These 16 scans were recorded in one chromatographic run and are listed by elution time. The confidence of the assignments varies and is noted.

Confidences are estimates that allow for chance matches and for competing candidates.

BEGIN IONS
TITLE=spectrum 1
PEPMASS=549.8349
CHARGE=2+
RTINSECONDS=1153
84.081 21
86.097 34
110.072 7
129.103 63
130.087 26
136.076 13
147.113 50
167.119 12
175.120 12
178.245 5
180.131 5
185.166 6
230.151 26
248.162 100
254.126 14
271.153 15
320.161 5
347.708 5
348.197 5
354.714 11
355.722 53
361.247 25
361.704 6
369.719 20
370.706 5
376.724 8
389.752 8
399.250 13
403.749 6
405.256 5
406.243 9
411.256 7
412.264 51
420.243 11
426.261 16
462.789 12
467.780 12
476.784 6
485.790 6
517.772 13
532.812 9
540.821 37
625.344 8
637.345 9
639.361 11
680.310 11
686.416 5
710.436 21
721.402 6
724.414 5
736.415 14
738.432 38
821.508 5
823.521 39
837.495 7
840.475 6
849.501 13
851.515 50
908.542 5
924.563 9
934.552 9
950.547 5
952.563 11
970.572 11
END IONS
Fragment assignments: 147.113 y(1) | 248.162 y(2) | 361.247 y(3) | 271.153 b(2) | 399.250 b(3) | 639.361 b(5) | 738.432 b(6) | 369.719 b(6)^2 | 851.515 b(7) | 426.261 b(7)^2 | 952.563 b(8) | 476.784 b(8)^2 | 129.103 y(1)-H2O | 130.087 y(1)-NH3 | 230.151 y(2)-H2O | 254.126 b(2)-NH3 | 721.402 b(6)-NH3 | 934.552 b(8)-H2O | 467.780 b(8)-H2O^2 | 710.436 a(6) | 823.521 a(7) | 924.563 a(8) | 84.081 Imm-K-NH3 | 86.097 Imm-L/I
Best match: NRKPE(+14.02)VITK
Confidence in the match: 85%

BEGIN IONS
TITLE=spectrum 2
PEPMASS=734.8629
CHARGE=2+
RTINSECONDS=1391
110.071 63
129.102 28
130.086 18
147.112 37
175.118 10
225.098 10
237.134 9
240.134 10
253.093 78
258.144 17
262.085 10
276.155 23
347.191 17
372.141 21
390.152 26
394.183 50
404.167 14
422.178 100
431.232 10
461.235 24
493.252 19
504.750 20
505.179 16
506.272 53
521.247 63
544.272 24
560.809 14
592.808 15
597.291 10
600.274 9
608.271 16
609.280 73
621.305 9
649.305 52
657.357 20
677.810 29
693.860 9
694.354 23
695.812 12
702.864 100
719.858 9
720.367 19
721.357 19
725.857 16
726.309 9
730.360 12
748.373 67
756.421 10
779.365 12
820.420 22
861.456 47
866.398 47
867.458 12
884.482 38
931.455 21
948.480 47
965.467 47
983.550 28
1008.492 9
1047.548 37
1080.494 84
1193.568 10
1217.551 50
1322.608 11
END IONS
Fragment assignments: 147.112 y(1) | 276.155 y(2) | 347.191 y(3) | 461.235 y(4) | 608.271 y(5) | 721.357 y(6) | 820.420 y(7) | 948.480 y(8) | 1047.548 y(9) | 592.808 y(10)^2 | 422.178 b(4) | 521.247 b(5) | 649.305 b(6) | 748.373 b(7) | 861.456 b(8) | 431.232 b(8)^2 | 1008.492 b(9) | 504.750 b(9)^2 | 1193.568 b(11) | 597.291 b(11)^2 | 1322.608 b(12) | 129.102 y(1)-H2O | 130.086 y(1)-NH3 | 258.144 y(2)-H2O | 544.272 y(5)-CH4SO | 657.357 y(6)-CH4SO | 756.421 y(7)-CH4SO | 884.482 y(8)-CH4SO | 931.455 y(8)-NH3 | 983.550 y(9)-CH4SO | 560.809 y(10)-CH4SO^2 | 404.167 b(4)-H2O | 730.360 b(7)-H2O | 394.183 a(4) | 493.252 a(5) | 702.864 precursor-CH4SO^2 | 725.857 precursor-H2O^2 | 237.134 internal-HV | 262.085 internal-M(+15.99)N | 110.071 Imm-H
Best match: (+26.02)-SGNHVQVIM(+15.99)NAEK
Confidence in the match: 80%

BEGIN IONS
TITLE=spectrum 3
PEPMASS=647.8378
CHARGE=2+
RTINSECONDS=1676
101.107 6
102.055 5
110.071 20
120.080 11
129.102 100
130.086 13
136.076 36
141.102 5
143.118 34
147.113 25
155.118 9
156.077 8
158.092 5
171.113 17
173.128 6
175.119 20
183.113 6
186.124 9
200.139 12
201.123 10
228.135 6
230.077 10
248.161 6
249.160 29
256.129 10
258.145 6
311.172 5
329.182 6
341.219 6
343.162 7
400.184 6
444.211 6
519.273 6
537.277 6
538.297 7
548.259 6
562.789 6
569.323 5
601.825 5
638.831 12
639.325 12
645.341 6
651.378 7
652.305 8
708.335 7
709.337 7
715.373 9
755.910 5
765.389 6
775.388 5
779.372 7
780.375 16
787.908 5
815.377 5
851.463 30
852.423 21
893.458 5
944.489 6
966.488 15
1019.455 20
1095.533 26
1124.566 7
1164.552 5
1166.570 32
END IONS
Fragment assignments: 175.119 y(1) | 538.297 y(4) | 651.378 y(5) | 851.463 y(7) | 966.488 y(8) | 1095.533 y(9) | 1166.570 y(10) | 200.139 b(2) | 329.182 b(3) | 444.211 b(4) | 158.092 y(1)-NH3 | 183.113 b(2)-NH3 | 311.172 b(3)-H2O | 101.107 a(1) | 638.831 precursor-H2O^2 | 639.325 precursor-NH3^2 | 102.055 Imm-E | 136.076 Imm-Y
Best match: KAEDGE(+14.02)LYISR
Confidence in the match: 85%

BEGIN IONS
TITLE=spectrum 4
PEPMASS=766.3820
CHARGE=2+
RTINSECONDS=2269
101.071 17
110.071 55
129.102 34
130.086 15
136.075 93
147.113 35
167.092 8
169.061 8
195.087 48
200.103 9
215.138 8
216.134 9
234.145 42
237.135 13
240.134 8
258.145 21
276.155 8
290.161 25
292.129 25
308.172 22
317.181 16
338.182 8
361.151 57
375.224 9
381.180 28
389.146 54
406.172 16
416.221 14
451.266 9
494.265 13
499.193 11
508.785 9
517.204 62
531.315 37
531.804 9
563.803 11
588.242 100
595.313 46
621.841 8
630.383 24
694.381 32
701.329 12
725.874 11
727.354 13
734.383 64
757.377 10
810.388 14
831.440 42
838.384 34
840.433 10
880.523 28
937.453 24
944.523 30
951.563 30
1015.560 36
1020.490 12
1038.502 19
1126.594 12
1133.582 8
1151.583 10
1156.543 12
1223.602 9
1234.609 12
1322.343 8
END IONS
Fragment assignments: 147.113 y(1) | 234.145 y(2) | 381.180 y(3) | 494.265 y(4) | 595.313 y(5) | 694.381 y(6) | 831.440 y(7) | 416.221 y(7)^2 | 944.523 y(8) | 1015.560 y(9) | 1126.594 y(10) | 563.803 y(10)^2 | 406.172 b(4) | 517.204 b(5) | 588.242 b(6) | 701.329 b(7) | 838.384 b(8) | 937.453 b(9) | 1038.502 b(10) | 1151.583 b(11) | 129.102 y(1)-H2O | 130.086 y(1)-NH3 | 216.134 y(2)-H2O | 317.181 y(3)-CH4SO | 531.315 y(5)-CH4SO | 630.383 y(6)-CH4SO | 880.523 y(8)-CH4SO | 951.563 y(9)-CH4SO | 531.804 y(10)-CH4SO^2 | 169.061 b(2)-NH3 | 389.146 b(4)-NH3 | 499.193 b(5)-H2O | 1020.490 b(10)-H2O | 1133.582 b(11)-H2O | 810.388 a(8) | 734.383 precursor-CH4SO^2 | 757.377 precursor-H2O^2 | 215.138 internal-TL | 237.135 internal-HV | 338.182 internal-HVT | 451.266 internal-LHVT | 110.071 Imm-H | 136.075 Imm-Y
Best match: ANGYQ(-17.03)ALHVTLM(+15.99)SK
Confidence in the match: 55%
Other candidates: AN(-17.03)GYQALHVTLM(+15.99)SK, 20%
The fragments leave the site open.

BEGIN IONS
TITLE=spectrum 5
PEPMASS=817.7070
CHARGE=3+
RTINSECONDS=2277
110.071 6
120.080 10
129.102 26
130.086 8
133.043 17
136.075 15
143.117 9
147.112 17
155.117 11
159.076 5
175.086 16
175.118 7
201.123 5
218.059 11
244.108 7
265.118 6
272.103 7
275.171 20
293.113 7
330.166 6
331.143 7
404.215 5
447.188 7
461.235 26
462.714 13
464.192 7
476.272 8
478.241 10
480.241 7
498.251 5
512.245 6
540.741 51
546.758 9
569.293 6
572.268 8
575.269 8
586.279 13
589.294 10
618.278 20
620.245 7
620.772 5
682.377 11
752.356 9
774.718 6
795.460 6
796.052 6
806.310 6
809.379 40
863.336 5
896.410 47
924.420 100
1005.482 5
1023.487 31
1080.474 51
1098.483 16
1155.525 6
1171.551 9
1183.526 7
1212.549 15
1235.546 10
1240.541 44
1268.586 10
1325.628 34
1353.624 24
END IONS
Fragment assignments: 147.112 y(1) | 275.171 y(3) | 404.215 y(4) | 461.235 y(5) | 589.294 y(6) | 752.356 y(7) | 896.410 y(9) | 1098.483 y(10) | 1268.586 y(12) | 159.076 b(2) | 478.241 b(4) | 924.420 b(8) | 462.714 b(8)^2 | 1023.487 b(9) | 512.245 b(9)^2 | 1183.526 b(10) | 1240.541 b(11) | 620.772 b(11)^2 | 1353.624 b(12) | 129.102 y(1)-H2O | 130.086 y(1)-NH3 | 201.123 y(2)-NH3 | 572.268 y(6)-NH3 | 1080.474 y(10)-H2O | 540.741 y(10)-H2O^2 | 1005.482 b(9)-H2O | 1155.525 a(10) | 1212.549 a(11) | 1325.628 a(12) | 218.059 internal-C(+57.02)G | 331.143 internal-C(+57.02)GL | 447.188 internal-PSFD | 120.080 Imm-F | 133.043 Imm-C(cam) | 136.075 Imm-Y
Best match: TGYRPSFDVC(+57.02)GLW(+15.99)SGYQGEGAK
Confidence in the match: 90%

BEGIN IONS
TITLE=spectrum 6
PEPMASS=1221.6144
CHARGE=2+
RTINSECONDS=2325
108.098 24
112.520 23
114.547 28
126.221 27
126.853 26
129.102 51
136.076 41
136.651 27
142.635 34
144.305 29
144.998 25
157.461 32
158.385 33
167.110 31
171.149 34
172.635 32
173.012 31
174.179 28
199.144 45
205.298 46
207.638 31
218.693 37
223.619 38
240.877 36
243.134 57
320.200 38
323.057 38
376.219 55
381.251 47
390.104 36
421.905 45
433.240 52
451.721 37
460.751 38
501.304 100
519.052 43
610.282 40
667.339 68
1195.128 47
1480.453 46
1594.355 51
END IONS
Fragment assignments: 376.219 y(3) | 433.240 y(4) | 667.339 y(6) | 199.144 b(2) | 129.102 y(1)-H2O | 171.149 a(2) | 136.076 Imm-Y
Best match: VVLESDSKTM(+15.99)EEVVVIAYGTQK isolated at M+1
Confidence in the match: 55%

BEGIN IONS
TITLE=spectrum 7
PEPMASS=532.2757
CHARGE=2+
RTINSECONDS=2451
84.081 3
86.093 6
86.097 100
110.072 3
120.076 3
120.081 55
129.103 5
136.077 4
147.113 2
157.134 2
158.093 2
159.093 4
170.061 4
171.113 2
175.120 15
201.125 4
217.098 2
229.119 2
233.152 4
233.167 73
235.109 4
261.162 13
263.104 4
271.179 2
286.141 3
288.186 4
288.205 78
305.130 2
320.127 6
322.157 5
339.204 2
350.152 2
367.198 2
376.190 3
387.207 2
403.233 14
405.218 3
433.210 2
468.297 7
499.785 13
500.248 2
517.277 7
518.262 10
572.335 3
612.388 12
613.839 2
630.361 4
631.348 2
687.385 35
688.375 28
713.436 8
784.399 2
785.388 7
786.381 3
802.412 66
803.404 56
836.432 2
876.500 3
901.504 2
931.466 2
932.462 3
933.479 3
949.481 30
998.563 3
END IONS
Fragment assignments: 175.120 y(1) | 288.205 y(2) | 403.233 y(3) | 517.277 y(4) | 630.361 y(5) | 687.385 y(6) | 802.412 y(7) | 949.481 y(8) | 261.162 b(2) | 376.190 b(3) | 433.210 b(4) | 158.093 y(1)-NH3 | 271.179 y(2)-NH3 | 500.248 y(4)-NH3 | 784.399 y(7)-H2O | 785.388 y(7)-NH3 | 931.466 y(8)-H2O | 932.462 y(8)-NH3 | 233.167 a(2) | 405.218 a(4) | 171.113 internal-GL | 201.125 internal-DI-CO | 229.119 internal-DI | 235.109 internal-FD-CO | 263.104 internal-FD | 286.141 internal-DGL | 320.127 internal-FDG | 86.097 Imm-L/I | 120.081 Imm-F
Best match: IFDGLNDIR isolated at M+1
Confidence in the match: 90%

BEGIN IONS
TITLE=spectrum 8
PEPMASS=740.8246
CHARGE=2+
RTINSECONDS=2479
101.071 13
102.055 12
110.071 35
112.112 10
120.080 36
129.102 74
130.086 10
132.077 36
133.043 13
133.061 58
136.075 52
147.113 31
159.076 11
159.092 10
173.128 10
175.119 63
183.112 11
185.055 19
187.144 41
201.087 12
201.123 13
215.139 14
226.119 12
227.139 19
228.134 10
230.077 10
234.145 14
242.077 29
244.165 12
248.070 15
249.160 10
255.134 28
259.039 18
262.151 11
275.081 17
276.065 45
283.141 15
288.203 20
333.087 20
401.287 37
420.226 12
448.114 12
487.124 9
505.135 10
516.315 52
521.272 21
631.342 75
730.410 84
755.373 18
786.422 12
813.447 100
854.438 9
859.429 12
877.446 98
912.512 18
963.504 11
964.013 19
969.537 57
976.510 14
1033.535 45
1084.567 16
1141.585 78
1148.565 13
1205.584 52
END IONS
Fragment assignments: 175.119 y(1) | 288.203 y(2) | 401.287 y(3) | 516.315 y(4) | 631.342 y(5) | 730.410 y(6) | 877.446 y(7) | 976.510 y(8) | 1033.535 y(9) | 1148.565 y(10) | 1205.584 y(11) | 276.065 b(2) | 333.087 b(3) | 448.114 b(4) | 505.135 b(5) | 813.447 y(7)-CH4SO | 859.429 y(7)-H2O | 912.512 y(8)-CH4SO | 969.537 y(9)-CH4SO | 1084.567 y(10)-CH4SO | 1141.585 y(11)-CH4SO | 259.039 b(2)-NH3 | 487.124 b(5)-H2O | 248.070 a(2) | 230.077 internal-GDG | 133.043 Imm-C(cam)
Best match: N(+0.98)C(+57.02)GDGVM(+15.99)VDDIIR
Confidence in the match: 99%

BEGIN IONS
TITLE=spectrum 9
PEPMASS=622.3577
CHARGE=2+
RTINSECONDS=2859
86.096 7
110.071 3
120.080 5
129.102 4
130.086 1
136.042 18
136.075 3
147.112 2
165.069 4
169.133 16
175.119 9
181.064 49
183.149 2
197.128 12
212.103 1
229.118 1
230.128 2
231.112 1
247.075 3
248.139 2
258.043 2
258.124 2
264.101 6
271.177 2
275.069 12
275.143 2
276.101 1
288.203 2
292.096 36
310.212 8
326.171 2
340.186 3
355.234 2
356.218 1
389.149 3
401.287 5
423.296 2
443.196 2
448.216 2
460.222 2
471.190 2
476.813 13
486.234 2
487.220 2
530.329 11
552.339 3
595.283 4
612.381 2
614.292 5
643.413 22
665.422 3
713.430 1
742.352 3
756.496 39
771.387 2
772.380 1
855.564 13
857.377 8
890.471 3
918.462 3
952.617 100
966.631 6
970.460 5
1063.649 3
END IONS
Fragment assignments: 175.119 y(1) | 288.203 y(2) | 401.287 y(3) | 530.329 y(4) | 643.413 y(5) | 756.496 y(6) | 855.564 y(7) | 952.617 y(8) | 476.813 y(8)^2 | 292.096 b(2) | 389.149 b(3) | 271.177 y(2)-NH3 | 1063.649 y(9)-NH3 | 275.069 b(2)-NH3 | 471.190 b(4)-NH3 | 136.042 a(1) | 264.101 a(2) | 169.133 internal-PV-CO | 197.128 internal-PV | 310.212 internal-PVL | 356.218 internal-LLE | 423.296 internal-PVLL | 552.339 internal-PVLLE | 665.422 internal-PVLLEI | 86.096 Imm-L/I
Best match: M(+31.99)QPVLLEIIR
Confidence in the match: 90%

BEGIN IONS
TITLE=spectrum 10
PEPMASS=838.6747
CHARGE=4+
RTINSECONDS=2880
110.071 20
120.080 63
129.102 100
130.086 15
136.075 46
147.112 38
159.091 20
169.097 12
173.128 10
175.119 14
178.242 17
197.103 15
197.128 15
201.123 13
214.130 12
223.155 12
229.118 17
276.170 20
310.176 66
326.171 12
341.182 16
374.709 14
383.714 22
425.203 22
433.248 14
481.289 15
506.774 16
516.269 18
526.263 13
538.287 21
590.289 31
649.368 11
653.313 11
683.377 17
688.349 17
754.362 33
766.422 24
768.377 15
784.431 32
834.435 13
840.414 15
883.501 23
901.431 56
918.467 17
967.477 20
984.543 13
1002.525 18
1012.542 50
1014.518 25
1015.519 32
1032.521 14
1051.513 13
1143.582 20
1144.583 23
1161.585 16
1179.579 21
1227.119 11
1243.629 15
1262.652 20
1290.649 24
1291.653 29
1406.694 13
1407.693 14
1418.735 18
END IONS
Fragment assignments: 147.112 y(1) | 310.176 y(2) | 425.203 y(3) | 538.287 y(4) | 653.313 y(5) | 754.362 y(6) | 901.431 y(7) | 1014.518 y(8) | 1161.585 y(9) | 1406.694 y(12) | 214.130 b(2) | 481.289 b(5) | 683.377 b(7) | 784.431 b(8) | 883.501 b(9) | 1012.542 b(10) | 506.774 b(10)^2 | 1143.582 b(11) | 1290.649 b(12) | 1418.735 b(13) | 129.102 y(1)-H2O | 130.086 y(1)-NH3 | 197.103 b(2)-NH3 | 766.422 b(8)-H2O | 383.714 b(8)-H2O^2 | 433.248 b(9)-H2O^2 | 984.543 a(10) | 1262.652 a(12) | 169.097 internal-PA | 173.128 internal-VT-CO | 201.123 internal-VT | 229.118 internal-VE | 276.170 internal-FK | 341.182 internal-KPD | 120.080 Imm-F | 136.075 Imm-Y | 159.091 Imm-W | 1015.519 y(8) 13C | 1144.583 b(11) 13C | 1291.653 b(12) 13C | 1407.693 y(12) 13C
Best match: GRPAVTTTVEMFKPDKWGSTFLFTDIDYK isolated at M+1
Confidence in the match: 99%

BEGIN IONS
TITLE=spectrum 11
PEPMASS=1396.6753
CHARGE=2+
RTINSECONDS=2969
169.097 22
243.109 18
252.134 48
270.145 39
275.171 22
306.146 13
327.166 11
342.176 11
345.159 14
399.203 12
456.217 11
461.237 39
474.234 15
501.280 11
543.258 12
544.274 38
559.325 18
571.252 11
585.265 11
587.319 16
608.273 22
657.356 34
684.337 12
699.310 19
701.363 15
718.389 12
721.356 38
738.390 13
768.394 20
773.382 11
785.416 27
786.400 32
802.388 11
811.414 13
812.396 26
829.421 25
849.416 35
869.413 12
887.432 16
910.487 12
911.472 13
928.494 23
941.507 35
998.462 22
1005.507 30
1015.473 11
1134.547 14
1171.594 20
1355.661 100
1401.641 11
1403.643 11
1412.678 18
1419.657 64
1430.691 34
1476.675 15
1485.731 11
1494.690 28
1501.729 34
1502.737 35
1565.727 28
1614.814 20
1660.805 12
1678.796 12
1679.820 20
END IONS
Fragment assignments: 275.171 y(3) | 461.237 y(5) | 608.273 y(6) | 721.356 y(7) | 849.416 y(8) | 1005.507 y(10) | 1134.547 y(11) | 1494.690 y(14) | 1565.727 y(15) | 1678.796 y(16) | 773.382 b(8) | 887.432 b(9) | 544.274 y(6)-CH4SO | 657.356 y(7)-CH4SO | 785.416 y(8)-CH4SO | 941.507 y(10)-CH4SO | 1171.594 y(12)-CH4SO | 1419.657 y(13)-H2O | 1430.691 y(14)-CH4SO | 1476.675 y(14)-H2O | 1501.729 y(15)-CH4SO | 1614.814 y(16)-CH4SO | 1660.805 y(16)-H2O | 585.265 b(6)-H2O | 869.413 b(9)-H2O | 998.462 b(10)-NH3 | 252.134 internal-PAT-H2O | 270.145 internal-PAT | 306.146 internal-TFG | 342.176 internal-NQV | 474.234 internal-PATFG | 587.319 internal-PATFGL | 1502.737 y(15)-CH4SO 13C
Best match: GEPATFGLNQVIAGW(+15.99)TEGVQLM(+15.99)GEGAK
Confidence in the match: 70%

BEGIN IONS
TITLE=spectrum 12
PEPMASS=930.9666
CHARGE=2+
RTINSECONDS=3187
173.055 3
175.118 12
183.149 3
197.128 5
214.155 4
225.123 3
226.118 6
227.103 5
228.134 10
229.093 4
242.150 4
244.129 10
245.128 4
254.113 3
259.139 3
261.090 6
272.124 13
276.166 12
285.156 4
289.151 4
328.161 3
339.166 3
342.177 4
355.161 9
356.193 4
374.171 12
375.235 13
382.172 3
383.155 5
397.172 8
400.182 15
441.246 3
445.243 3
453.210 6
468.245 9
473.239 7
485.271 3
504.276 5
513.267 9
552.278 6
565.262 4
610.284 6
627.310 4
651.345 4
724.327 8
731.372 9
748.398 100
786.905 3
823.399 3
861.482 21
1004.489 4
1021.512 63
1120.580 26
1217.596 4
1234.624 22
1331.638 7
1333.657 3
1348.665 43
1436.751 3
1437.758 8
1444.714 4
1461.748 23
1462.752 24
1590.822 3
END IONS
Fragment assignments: 175.118 y(1) | 276.166 y(2) | 375.235 y(3) | 504.276 y(4) | 651.345 y(5) | 748.398 y(6) | 861.482 y(7) | 1021.512 y(8) | 1120.580 y(9) | 1234.624 y(10) | 1348.665 y(11) | 1461.748 y(12) | 731.372 y(12)^2 | 173.055 b(2) | 272.124 b(3) | 400.182 b(4) | 513.267 b(5) | 627.310 b(6) | 259.139 y(2)-NH3 | 1004.489 y(8)-NH3 | 552.278 y(9)-NH3^2 | 1217.596 y(10)-NH3 | 1331.638 y(11)-NH3 | 1444.714 y(12)-NH3 | 254.113 b(3)-H2O | 382.172 b(4)-H2O | 383.155 b(4)-NH3 | 610.284 b(6)-NH3 | 724.327 b(7)-NH3 | 823.399 b(8)-NH3 | 244.129 a(3) | 485.271 a(5) | 214.155 internal-QL-CO | 228.134 internal-VQ | 229.093 internal-NN | 242.150 internal-QL | 245.128 internal-PF | 285.156 internal-GVQ | 328.161 internal-NNV | 342.177 internal-LNN | 356.193 internal-QLN | 374.171 internal-PFE | 441.246 internal-LNNV | 473.239 internal-PFEV | 1462.752 y(12) 13C
Best match: N(+0.98)GVQLNNVC(+57.02)IPFEVTR
Confidence in the match: 95%

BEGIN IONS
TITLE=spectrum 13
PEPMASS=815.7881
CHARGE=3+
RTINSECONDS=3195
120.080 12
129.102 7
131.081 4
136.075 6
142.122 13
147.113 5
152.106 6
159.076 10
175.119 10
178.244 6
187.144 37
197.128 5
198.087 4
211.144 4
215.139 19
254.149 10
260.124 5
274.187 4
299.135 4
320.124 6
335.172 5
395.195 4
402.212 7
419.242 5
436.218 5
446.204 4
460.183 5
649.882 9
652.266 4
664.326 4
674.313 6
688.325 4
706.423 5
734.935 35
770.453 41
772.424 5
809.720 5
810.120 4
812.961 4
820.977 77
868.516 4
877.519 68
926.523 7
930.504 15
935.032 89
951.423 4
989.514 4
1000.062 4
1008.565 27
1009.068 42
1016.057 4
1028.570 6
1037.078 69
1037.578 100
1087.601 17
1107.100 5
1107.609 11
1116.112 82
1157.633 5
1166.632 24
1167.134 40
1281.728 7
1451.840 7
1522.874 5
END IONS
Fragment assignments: 175.119 y(1) | 419.242 y(3) | 930.504 y(8) | 649.882 y(11)^2 | 706.423 y(12)^2 | 734.935 y(13)^2 | 770.453 y(14)^2 | 820.977 y(15)^2 | 877.519 y(16)^2 | 935.032 y(17)^2 | 1008.565 y(18)^2 | 1037.078 y(19)^2 | 1087.601 y(20)^2 | 1116.112 y(21)^2 | 1166.632 y(22)^2 | 215.139 b(2) | 402.212 y(3)-NH3 | 1281.728 y(11)-NH3 | 1451.840 y(13)-NH3 | 1522.874 y(14)-NH3 | 868.516 y(16)-H2O^2 | 926.523 y(17)-NH3^2 | 1000.062 y(18)-NH3^2 | 1028.570 y(19)-NH3^2 | 1107.100 y(21)-H2O^2 | 1157.633 y(22)-H2O^2 | 197.128 b(2)-H2O | 254.149 b(3)-H2O | 674.313 b(7)-H2O | 187.144 a(2) | 810.120 precursor-NH3^3 | 131.081 internal-TG-CO | 159.076 internal-TG | 260.124 internal-TGT | 320.124 internal-GFD | 120.080 Imm-F | 1009.068 y(18)^2 13C | 1037.578 y(19)^2 13C | 1107.609 y(21)-H2O^2 13C | 1167.134 y(22)^2 13C
Best match: ITGTGFDLTAGIIVRPALE(+14.02)SPFR
Confidence in the match: 85%

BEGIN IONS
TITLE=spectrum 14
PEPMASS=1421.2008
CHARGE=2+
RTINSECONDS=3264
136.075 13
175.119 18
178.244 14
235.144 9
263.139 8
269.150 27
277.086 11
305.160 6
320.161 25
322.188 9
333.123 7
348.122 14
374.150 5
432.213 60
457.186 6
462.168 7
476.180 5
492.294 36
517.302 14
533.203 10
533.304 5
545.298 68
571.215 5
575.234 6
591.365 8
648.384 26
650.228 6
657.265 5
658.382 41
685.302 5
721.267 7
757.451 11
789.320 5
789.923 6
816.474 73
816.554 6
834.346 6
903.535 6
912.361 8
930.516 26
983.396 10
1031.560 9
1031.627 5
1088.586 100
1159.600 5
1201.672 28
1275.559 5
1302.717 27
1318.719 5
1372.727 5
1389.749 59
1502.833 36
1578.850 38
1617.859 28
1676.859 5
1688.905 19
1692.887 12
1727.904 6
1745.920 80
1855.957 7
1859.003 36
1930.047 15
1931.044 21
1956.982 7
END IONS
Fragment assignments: no assignments
Best match: unassigned

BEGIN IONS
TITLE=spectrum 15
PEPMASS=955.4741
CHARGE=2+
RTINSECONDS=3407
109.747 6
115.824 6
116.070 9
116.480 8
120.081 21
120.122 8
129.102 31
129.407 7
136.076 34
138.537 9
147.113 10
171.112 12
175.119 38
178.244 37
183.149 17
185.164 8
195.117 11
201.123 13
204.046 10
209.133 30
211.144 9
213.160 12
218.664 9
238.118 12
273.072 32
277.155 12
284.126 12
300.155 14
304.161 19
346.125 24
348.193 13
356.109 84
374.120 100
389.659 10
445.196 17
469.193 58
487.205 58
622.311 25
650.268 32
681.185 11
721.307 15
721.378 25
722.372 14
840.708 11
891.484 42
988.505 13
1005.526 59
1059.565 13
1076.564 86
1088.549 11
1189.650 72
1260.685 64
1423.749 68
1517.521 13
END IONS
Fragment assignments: 175.119 y(1) | 622.311 y(4) | 721.378 y(5) | 891.484 y(7) | 1005.526 y(8) | 1076.564 y(9) | 1189.650 y(10) | 1260.685 y(11) | 1423.749 y(12) | 273.072 b(2) | 374.120 b(3) | 487.205 b(4) | 650.268 b(5) | 721.307 b(6) | 988.505 y(8)-NH3 | 356.109 b(3)-H2O | 469.193 b(4)-H2O | 346.125 a(3) | 171.112 internal-GI | 185.164 internal-IV-CO | 213.160 internal-IV | 277.155 internal-LY | 348.193 internal-LYA | 120.081 Imm-F | 136.076 Imm-Y
Best match: (+42.01)-DDTLYALANGIVYFHR
Confidence in the match: 85%

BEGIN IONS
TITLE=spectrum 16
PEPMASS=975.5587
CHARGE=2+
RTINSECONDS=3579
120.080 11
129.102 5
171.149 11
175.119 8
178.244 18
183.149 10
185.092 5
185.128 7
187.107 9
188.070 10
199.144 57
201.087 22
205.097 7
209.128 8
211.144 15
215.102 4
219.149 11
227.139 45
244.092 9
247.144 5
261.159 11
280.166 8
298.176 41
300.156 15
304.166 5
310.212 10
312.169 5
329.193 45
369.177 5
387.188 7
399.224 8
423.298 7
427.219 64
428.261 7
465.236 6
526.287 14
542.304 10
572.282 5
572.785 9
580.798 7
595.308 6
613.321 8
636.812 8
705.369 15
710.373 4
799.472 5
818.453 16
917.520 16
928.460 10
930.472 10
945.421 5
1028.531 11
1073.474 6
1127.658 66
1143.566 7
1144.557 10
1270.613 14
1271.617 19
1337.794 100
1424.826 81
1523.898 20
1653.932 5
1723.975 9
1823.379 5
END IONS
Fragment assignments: 175.119 y(1) | 329.193 y(3) | 428.261 y(4) | 542.304 y(5) | 705.369 y(6) | 818.453 y(7) | 917.520 y(8) | 1127.658 y(10) | 1337.794 y(12) | 1424.826 y(13) | 1523.898 y(14) | 1723.975 y(16) | 227.139 b(2) | 298.176 b(3) | 427.219 b(4) | 526.287 b(5) | 613.321 b(6) | 710.373 b(7) | 312.169 y(3)-NH3 | 209.128 b(2)-H2O | 280.166 b(3)-H2O | 595.308 b(6)-H2O | 199.144 a(2) | 399.224 a(4) | 183.149 internal-PL-CO | 185.092 internal-SP | 185.128 internal-IA | 187.107 internal-VS | 201.087 internal-AE | 211.144 internal-PL | 300.156 internal-AEV | 310.212 internal-PIV | 387.188 internal-AEVS | 423.298 internal-LPIV
Best match: (+42.01)-AIAEVSPLPIVLYNVPGR
Confidence in the match: 85%

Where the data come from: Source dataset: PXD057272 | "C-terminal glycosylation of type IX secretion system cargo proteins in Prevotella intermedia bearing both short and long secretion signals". Sample origin: Prevotella intermedia ATCC 25611 = DSM 20706. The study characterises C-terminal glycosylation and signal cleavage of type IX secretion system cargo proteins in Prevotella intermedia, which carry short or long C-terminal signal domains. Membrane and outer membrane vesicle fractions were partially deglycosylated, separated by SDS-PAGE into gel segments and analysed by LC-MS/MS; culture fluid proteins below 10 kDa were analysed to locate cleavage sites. Sample details: strain: ATCC 25611; medium: brain-heart infusion and tryptic soy broth with hemin, vitamin K and cysteine; time: 24 h growth. The protein sample was treated with trypsin for digestion. Tandem mass spectra were obtained on Orbitrap Fusion Lumos.